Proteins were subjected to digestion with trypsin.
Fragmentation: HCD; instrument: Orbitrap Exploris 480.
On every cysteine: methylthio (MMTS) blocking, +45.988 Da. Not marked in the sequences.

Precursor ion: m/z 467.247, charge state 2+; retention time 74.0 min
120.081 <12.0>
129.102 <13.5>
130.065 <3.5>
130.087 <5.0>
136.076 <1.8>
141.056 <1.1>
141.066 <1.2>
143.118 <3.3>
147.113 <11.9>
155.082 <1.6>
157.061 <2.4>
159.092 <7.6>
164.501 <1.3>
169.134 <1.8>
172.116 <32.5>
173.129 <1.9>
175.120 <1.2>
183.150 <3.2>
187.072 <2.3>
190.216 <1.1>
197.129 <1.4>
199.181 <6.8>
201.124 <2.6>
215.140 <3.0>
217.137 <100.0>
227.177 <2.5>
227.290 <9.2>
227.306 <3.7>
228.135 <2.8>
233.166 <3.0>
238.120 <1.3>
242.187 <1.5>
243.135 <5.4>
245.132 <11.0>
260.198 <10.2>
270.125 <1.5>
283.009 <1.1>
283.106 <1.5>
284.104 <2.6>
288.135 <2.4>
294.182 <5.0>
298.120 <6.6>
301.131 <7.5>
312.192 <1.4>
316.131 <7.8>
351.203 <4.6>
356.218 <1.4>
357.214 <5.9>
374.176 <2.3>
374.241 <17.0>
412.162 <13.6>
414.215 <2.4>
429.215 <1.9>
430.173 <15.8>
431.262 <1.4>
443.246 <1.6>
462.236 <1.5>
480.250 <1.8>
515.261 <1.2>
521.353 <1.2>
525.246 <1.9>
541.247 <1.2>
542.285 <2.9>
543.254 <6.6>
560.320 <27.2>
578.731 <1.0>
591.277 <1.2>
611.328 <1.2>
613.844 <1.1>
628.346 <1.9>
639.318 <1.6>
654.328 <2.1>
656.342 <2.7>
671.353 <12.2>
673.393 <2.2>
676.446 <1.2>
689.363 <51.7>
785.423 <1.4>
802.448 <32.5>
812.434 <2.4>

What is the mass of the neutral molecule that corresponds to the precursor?
By the relation M = (m/z − 1.00728) × 2, M is 932.479 Da.

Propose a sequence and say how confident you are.
MLEWNLK [almost certain]

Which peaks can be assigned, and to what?
y1+ at 147.113, y2+ at 260.198, y3+ at 374.241, y4+ at 560.320, y5+ at 689.363, y6+ at 802.448, b2+ at 245.132, b3+ at 374.176, y1-H2O+ at 129.102, y1-NH3+ at 130.087, y2-H2O+ at 242.187, y3-NH3+ at 357.214, y5-H2O+ at 671.353, y6-NH3+ at 785.423, a2+ at 217.137, int. LE-CO at 215.140, int. NL at 228.135, int. LE at 243.135, int. EW-CO at 288.135, int. EW-H2O at 298.120, int. WN at 301.131, int. EW at 316.131, int. EWN-H2O at 412.162, int. WNL at 414.215, int. LEW at 429.215, int. EWN at 430.173, int. LEWN at 543.254, immonium W at 159.092

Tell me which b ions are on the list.
b2 and b3.

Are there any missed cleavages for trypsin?
Count: 0.